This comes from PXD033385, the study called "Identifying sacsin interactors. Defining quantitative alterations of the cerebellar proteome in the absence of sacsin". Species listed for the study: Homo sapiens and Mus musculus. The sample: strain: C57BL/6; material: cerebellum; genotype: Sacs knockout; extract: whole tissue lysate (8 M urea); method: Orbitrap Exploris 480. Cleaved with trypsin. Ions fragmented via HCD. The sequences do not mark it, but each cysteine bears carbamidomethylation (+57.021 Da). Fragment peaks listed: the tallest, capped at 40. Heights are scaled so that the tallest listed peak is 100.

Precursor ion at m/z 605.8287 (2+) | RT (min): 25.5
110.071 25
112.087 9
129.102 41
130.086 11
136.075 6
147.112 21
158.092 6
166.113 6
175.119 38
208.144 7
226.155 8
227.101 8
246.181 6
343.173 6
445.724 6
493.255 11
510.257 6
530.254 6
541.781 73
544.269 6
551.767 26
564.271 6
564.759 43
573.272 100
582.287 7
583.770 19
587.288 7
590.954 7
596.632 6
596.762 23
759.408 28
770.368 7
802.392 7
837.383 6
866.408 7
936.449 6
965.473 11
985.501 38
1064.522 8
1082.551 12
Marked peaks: 147.11 -> y1 +K, 246.18 -> y2 +V, 759.41 -> y7, 985.50 -> y9 +PE, 493.26 -> y9^2+, 1082.55 -> y10 +P, 541.78 -> y10^2+, 226.16 -> b2 +KP, 866.41 -> b8, 965.47 -> b9 +V, 129.10 -> y1-18, 130.09 -> y1-17, 208.14 -> b2-18
Best match: KPPEPGMEVVK
P(correct): 0.99
Error: +0.1 ppm; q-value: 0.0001; Protein: Phosphoribosylformylglycinamidine synthase (Pfas, Q5SUR0); Protein positions: 441-451; Species: Mus musculus; Precursor neutral mass: 1209.643 Da; Order taken from the database: P3-E4, P5-E8